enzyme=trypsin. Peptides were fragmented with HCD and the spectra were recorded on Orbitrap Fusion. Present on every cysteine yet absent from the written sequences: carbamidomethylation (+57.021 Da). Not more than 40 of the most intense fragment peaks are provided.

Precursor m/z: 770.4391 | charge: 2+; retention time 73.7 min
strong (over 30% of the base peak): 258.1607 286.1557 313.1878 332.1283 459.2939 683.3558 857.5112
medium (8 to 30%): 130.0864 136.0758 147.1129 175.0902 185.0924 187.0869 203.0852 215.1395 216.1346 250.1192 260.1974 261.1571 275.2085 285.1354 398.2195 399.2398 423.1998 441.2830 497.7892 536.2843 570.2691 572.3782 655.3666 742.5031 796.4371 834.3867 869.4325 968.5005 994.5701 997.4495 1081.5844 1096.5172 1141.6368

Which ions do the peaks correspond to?
y1+ (147.1129); y2+ (275.2085); y4+ (459.2939); y5+ (572.3782); y8+ (857.5112); y9+ (994.5701); y9++ (497.7892); y10+ (1141.6368); b2+ (286.1557); b3+ (399.2398); b7+ (869.4325); b8+ (968.5005); b9+ (1081.5844); y1-NH3+ (130.0864); y4-H2O+ (441.2830); a2+ (258.1607); PS internal (185.0924); SK internal (216.1346); FH internal (285.1354); PSK internal (313.1878); IFH internal (398.2195); HGEV internal (423.1998)

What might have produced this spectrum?
VWIFHGEVLPSKK
How sure: firm, 99%

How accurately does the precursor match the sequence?
Error in ppm: +1.8 (calculated m/z 770.4377).

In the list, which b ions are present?
b2, b3, b7, b8 and b9.